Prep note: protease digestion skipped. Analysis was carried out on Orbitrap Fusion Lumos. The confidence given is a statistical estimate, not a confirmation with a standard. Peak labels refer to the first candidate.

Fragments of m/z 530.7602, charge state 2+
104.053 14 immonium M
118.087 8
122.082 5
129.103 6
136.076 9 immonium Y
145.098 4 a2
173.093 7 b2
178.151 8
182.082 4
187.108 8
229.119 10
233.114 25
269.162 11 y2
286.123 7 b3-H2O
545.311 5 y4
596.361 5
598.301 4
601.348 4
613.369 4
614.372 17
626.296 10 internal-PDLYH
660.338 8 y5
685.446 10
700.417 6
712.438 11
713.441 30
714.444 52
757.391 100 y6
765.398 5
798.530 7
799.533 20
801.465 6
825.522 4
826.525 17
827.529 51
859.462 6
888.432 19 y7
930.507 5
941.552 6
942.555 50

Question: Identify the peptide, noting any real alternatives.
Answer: ATMPDLYHL
Est. probability: 0.99